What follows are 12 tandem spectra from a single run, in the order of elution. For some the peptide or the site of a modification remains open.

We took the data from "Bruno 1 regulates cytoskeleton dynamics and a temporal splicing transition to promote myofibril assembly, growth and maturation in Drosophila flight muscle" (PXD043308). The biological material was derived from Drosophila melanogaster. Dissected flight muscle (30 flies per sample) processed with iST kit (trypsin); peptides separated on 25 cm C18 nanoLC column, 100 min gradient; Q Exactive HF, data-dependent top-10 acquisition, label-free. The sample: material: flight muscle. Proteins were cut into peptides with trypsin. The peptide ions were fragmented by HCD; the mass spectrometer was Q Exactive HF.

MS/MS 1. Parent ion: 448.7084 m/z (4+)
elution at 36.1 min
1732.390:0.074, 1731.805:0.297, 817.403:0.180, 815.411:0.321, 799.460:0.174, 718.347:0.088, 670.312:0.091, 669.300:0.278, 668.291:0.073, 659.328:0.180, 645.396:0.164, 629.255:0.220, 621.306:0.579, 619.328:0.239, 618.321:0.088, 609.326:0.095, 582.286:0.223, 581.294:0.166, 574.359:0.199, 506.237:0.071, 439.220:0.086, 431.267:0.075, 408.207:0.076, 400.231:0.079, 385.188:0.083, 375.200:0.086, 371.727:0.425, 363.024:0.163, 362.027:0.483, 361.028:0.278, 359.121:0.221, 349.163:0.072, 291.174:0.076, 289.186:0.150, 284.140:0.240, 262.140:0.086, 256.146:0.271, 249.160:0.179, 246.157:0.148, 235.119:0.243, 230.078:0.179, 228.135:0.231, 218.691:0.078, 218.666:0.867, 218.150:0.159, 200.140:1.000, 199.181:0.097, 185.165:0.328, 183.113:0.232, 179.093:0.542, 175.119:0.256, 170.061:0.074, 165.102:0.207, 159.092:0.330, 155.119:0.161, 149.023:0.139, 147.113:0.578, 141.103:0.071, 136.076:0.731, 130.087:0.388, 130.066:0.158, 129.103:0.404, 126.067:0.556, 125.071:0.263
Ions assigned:
147.113 → y1
218.150 → y2
289.186 → y3
581.294 → y5
718.347 → y6
815.411 → y7
408.207 → y7(2+)
582.286 → y10(2+)
284.140 → b2
385.188 → b3
629.255 → b5
129.103 → y1-H2O
130.087 → y1-NH3
200.140 → y2-H2O
256.146 → a2
349.163 → internal-PNH
669.300 → internal-PHYEAA
136.076 → immonium Y
159.092 → immonium W
ID: PWTEDPNHPHYEAAK (confidence 0.99)

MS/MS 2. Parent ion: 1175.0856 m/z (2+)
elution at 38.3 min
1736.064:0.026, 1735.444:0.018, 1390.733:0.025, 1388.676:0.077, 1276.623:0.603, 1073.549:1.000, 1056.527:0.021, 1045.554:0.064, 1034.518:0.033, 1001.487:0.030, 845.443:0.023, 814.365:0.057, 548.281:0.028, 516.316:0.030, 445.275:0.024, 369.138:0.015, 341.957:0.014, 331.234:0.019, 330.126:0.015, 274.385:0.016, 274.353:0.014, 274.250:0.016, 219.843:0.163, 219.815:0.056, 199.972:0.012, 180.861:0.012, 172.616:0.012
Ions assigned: no ion series assigned
ID: none found

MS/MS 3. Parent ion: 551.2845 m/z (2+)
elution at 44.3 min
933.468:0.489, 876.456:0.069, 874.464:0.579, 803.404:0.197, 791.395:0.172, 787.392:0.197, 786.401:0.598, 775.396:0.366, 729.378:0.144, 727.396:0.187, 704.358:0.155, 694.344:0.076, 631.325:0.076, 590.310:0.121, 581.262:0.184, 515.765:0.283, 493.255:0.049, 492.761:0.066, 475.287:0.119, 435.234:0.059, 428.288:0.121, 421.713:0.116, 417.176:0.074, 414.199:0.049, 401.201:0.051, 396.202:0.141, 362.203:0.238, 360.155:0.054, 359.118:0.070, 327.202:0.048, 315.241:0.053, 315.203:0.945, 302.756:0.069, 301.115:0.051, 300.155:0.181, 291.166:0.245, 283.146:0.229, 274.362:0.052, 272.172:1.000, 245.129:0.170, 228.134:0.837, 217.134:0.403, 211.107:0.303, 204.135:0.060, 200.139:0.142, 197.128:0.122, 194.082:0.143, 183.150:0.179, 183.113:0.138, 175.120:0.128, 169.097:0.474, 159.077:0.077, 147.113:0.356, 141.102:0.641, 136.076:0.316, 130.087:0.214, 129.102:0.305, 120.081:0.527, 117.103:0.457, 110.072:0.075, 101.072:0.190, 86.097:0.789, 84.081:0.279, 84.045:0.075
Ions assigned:
147.113 → y1
315.203 → y3
428.288 → y4
729.378 → y6
786.401 → y7
933.468 → y8
515.765 → y9(2+)
169.097 → b2
129.102 → y1-H2O
130.087 → y1-NH3
200.139 → y2-H2O
141.102 → a2
359.118 → internal-GDE[Carbamidomethyl]
417.176 → internal-PFGD
84.081 → immonium K-NH3
86.097 → immonium L/I
120.081 → immonium F
ID: APFGDE[Carbamidomethyl]LPAK (confidence 0.60); else APFGD[Carbamidomethyl]ELPAK (confidence 0.15)
Same sequence; the site is what is uncertain.

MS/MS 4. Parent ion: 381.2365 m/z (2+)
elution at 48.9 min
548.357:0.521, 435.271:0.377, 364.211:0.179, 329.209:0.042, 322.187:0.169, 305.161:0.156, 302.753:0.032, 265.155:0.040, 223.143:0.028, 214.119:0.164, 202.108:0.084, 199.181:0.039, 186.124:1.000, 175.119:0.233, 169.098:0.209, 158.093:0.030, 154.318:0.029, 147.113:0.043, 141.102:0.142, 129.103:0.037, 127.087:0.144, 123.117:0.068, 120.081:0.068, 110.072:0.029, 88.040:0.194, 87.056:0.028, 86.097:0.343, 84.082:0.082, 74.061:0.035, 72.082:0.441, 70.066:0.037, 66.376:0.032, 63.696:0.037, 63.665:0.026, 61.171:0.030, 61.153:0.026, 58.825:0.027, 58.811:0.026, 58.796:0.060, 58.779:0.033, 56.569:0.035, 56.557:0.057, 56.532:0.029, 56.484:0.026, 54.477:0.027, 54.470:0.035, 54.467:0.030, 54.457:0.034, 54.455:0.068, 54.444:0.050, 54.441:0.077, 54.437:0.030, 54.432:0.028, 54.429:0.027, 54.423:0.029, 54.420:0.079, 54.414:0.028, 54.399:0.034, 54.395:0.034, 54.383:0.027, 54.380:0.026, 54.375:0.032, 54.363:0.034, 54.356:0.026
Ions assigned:
175.119 → y1
322.187 → y2
435.271 → y3
548.357 → y4
214.119 → b3
158.093 → y1-NH3
305.161 → y2-NH3
87.056 → a2
186.124 → a3
72.082 → immonium V
86.097 → immonium L/I
120.081 → immonium F
ID: GGVILFR (confidence 0.90)

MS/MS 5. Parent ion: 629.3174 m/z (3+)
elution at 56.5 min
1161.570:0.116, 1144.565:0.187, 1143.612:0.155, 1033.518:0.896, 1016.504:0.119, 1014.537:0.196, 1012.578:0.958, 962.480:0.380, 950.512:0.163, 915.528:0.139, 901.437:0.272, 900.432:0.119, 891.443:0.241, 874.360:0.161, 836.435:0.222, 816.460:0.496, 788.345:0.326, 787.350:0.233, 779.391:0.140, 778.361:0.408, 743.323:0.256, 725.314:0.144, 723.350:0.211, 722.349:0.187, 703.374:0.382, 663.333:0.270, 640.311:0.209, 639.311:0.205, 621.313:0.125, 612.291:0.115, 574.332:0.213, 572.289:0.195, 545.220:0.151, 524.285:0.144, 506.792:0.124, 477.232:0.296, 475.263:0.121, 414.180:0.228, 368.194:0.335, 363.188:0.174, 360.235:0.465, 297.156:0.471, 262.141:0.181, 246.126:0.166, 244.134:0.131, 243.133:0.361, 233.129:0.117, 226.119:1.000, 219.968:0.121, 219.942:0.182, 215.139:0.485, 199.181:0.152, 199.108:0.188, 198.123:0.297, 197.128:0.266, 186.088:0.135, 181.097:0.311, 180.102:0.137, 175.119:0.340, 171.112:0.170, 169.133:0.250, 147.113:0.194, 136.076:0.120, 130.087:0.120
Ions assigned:
175.119 → y1
360.235 → y3
475.263 → y4
574.332 → y5
703.374 → y6
816.460 → y7
915.528 → y8
1012.578 → y9
506.792 → y9(2+)
1143.612 → y10
199.108 → b2
743.323 → b7
874.360 → b8
181.097 → b2-H2O
725.314 → b7-H2O
171.112 → a2
414.180 → internal-PMGQ
545.220 → internal-PMGQM
ID: PTMPMGQMPVLEVDGKR (confidence 0.99)

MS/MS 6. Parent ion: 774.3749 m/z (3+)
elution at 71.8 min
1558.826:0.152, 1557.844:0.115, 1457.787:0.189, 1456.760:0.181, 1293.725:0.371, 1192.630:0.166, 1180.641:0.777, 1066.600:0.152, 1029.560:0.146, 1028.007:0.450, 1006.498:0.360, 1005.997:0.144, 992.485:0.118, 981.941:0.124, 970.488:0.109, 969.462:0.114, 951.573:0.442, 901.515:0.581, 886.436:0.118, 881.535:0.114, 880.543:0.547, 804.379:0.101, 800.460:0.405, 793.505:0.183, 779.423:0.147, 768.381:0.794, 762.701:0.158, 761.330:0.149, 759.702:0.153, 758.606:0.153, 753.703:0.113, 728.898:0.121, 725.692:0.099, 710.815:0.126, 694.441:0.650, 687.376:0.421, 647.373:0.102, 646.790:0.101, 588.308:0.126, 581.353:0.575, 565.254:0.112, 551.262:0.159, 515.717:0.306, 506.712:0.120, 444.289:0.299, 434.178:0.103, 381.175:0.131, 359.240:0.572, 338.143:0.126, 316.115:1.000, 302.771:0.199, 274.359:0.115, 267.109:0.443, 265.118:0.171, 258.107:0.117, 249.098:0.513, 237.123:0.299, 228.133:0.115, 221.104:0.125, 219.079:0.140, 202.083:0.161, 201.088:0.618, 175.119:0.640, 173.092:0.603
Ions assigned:
175.119 → y1
359.240 → y3
588.308 → y5
687.376 → y6
800.460 → y7
901.515 → y8
1029.560 → y9
1192.630 → y10
992.485 → y17(2+)
1028.007 → y18(2+)
267.109 → b2
338.143 → b3
551.262 → b5
515.717 → b9(2+)
565.254 → b10(2+)
646.790 → b11(2+)
710.815 → b12(2+)
761.330 → b13(2+)
981.941 → b17(2+)
249.098 → b2-H2O
434.178 → b4-H2O
506.712 → b9-H2O(2+)
768.381 → precursor-H2O(3+)
ID: EHANVIQEAVYQTIVNDAIR with a calcium ion in place of two protons (+37.947 Da); the site is not settled (confidence 0.90)

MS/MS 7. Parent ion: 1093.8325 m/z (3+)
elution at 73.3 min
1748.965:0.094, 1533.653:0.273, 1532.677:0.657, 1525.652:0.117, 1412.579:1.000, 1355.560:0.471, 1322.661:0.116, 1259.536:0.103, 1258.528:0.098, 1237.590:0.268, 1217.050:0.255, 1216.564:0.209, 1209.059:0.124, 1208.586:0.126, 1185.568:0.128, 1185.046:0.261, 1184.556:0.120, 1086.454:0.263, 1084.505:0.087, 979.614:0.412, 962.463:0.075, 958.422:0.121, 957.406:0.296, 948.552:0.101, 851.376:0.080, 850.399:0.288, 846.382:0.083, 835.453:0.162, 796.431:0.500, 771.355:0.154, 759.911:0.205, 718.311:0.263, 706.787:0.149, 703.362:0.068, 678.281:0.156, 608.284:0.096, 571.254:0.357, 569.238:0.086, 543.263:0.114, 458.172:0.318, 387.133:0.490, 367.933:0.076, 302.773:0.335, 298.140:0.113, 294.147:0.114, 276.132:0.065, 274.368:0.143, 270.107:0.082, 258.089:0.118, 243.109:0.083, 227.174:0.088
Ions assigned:
608.284 → y5
771.355 → y6
957.406 → y8
1086.454 → y9
1355.560 → y12
678.281 → y12(2+)
1412.579 → y13
706.787 → y13(2+)
1525.652 → y14
270.107 → internal-PGD
ID: M[Oxidation]SYNEATGDVSLLINQIGPGDEGEYTC[Carbamidomethyl]TAR at M+2 (confidence 0.55)

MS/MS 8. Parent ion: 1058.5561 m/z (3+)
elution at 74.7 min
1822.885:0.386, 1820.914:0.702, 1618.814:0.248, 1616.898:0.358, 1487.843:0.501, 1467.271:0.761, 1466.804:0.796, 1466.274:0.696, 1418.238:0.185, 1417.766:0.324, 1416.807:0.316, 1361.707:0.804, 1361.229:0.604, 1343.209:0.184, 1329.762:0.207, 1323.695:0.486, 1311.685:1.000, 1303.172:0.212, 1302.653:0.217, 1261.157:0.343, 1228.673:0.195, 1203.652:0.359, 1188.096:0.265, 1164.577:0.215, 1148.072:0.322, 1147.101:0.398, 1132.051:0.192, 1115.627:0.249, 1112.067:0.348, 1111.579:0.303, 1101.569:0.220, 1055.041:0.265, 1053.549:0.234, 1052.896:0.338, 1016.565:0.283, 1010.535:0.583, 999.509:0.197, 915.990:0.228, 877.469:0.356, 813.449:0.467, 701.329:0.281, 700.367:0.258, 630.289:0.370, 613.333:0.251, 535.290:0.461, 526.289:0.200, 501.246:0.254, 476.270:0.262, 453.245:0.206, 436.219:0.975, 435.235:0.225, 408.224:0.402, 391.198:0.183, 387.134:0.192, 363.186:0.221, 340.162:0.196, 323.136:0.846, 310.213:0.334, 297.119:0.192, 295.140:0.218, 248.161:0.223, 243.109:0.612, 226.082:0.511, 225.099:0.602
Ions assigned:
248.161 → y2
363.186 → y3
476.270 → y4
613.333 → y5
700.367 → y6
813.449 → y7
999.509 → y9
1323.695 → y13
1618.814 → y15
915.990 → y17(2+)
1055.041 → y19(2+)
1111.579 → y20(2+)
1147.101 → y21(2+)
1203.652 → y22(2+)
1261.157 → y23(2+)
1311.685 → y24(2+)
1361.229 → y25(2+)
1417.766 → y26(2+)
1466.274 → y27(2+)
243.109 → b2
340.162 → b3
453.245 → b4
1228.673 → b11
1302.653 → y24-H2O(2+)
1303.172 → y24-NH3(2+)
225.099 → b2-H2O
226.082 → b2-NH3
323.136 → b3-NH3
435.235 → b4-H2O
436.219 → b4-NH3
535.290 → b5-NH3
1052.896 → precursor-NH3(3+)
310.213 → internal-PLV
526.289 → internal-PLVTD
ID: QNPLVTDLALYDIVH[Carbamidomethyl]TPGVAADLSHIDTK (confidence 0.70)

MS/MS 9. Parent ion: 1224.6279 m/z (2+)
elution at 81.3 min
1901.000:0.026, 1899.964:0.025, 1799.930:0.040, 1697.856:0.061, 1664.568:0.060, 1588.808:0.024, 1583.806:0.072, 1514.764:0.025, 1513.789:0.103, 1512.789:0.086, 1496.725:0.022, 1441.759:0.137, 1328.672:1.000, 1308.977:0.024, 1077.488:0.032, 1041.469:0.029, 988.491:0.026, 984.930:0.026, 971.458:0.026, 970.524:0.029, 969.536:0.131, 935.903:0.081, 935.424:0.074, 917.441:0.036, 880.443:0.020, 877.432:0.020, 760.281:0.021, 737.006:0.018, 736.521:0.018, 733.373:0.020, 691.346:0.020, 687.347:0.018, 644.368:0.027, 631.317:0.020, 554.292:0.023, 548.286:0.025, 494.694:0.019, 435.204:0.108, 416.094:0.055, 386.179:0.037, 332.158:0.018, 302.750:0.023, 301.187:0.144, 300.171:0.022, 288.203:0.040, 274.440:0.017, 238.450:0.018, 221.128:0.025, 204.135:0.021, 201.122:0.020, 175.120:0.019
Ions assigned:
175.120 → y1
288.203 → y2
644.368 → y5
969.536 → y8
1328.672 → y11
1441.759 → y12
1512.789 → y13
1583.806 → y14
1697.856 → y15
1899.964 → y17
435.204 → b3
548.286 → b4
631.317 → b5-H2O
917.441 → b8-H2O
988.491 → b9-H2O
221.128 → a2
300.171 → internal-WL
1513.789 → y13+i
ID: TFWLTTNAAIPMMPVENIEIR at M+1 (confidence 0.99)

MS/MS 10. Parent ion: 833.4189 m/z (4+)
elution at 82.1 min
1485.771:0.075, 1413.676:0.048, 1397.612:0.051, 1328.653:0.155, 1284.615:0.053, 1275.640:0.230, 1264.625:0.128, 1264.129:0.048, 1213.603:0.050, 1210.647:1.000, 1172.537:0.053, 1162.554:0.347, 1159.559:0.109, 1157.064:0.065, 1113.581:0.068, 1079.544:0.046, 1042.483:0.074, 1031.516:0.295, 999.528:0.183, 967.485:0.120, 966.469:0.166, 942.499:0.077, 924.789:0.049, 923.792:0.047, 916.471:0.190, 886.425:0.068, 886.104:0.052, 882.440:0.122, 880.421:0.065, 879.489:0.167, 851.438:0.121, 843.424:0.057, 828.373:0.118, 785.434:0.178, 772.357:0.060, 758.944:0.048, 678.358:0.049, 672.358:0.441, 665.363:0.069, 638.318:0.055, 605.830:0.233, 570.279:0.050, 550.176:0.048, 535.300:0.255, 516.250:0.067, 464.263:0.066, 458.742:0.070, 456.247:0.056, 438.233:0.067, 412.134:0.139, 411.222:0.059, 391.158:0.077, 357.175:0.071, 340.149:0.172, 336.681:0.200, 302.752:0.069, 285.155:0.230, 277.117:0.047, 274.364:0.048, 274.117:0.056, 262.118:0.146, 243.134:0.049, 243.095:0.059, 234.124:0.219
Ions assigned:
464.263 → y4
535.300 → y5
672.358 → y6
336.681 → y6(2+)
785.434 → y7
916.471 → y8
458.742 → y8(2+)
1031.516 → y9
516.250 → y9(2+)
1162.554 → y10
1275.640 → y11
638.318 → y11(2+)
1485.771 → y13
1157.064 → y20(2+)
1213.603 → y21(2+)
1264.129 → y22(2+)
1328.653 → y23(2+)
886.104 → y23(3+)
923.792 → y24(3+)
285.155 → b3
886.425 → b8-H2O
999.528 → b9-H2O
234.124 → internal-NF-CO
243.134 → internal-EL
262.118 → internal-NF
277.117 → internal-FE
391.158 → internal-NFE
1264.625 → y22(2+)+i
ID: AVNFELETLGMRPEQEPILMDMIHAAAFR at M+1 (confidence 0.99)

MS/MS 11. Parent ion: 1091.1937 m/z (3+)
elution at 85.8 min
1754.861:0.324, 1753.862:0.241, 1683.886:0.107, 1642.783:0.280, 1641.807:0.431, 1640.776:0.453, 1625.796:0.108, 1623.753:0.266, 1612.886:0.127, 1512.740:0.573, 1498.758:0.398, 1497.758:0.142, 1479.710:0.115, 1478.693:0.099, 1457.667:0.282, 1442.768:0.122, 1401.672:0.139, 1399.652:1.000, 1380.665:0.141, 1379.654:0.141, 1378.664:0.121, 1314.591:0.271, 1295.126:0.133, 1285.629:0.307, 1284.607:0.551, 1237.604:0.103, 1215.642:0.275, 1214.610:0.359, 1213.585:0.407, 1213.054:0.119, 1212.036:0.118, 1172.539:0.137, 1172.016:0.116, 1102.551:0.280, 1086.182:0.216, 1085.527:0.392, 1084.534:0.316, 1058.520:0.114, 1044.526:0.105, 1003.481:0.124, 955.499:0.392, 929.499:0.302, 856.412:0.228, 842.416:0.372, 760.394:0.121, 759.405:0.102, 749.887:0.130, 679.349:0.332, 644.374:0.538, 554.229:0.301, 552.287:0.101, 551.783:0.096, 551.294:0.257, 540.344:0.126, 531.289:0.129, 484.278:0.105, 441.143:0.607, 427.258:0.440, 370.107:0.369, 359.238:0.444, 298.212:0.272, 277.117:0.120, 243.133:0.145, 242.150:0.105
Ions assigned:
359.238 → y3
531.289 → y5
644.374 → y6
759.405 → y7
929.499 → y9
1044.526 → y10
1497.758 → y15
1641.807 → y17
1085.527 → y21(2+)
1379.654 → y26(2+)
856.412 → b7
1003.481 → b8
1102.551 → b9
551.783 → b9(2+)
1172.016 → b21(2+)
1314.591 → b24(2+)
1399.652 → b26(2+)
1754.861 → y18-H2O
1084.534 → b9-H2O
552.287 → b9(2+)+i
ID: REVENVEFVFEVMGSPGEGIDAVDLGDALR + a sodium ion in place of a proton (+21.982 Da) (site open) (confidence 0.40)

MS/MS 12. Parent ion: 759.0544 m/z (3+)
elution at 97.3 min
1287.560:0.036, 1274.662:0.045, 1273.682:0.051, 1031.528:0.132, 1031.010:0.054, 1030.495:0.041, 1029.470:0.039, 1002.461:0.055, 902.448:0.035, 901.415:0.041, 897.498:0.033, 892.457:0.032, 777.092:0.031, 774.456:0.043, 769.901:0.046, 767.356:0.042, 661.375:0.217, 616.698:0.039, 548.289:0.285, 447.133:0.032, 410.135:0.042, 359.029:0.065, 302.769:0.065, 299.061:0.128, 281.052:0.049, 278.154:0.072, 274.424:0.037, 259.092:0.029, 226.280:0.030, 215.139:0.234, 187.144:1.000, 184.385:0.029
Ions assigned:
278.154 → y2
548.289 → y5
661.375 → y6
774.456 → y7
1273.682 → y11
769.901 → y13(2+)
1031.010 → y17(2+)
215.139 → b2
1002.461 → b8
187.144 → a2
259.092 → internal-EE
410.135 → internal-YDM
ID: TLYDMLHQLQEEIIGNVMK (confidence 0.90)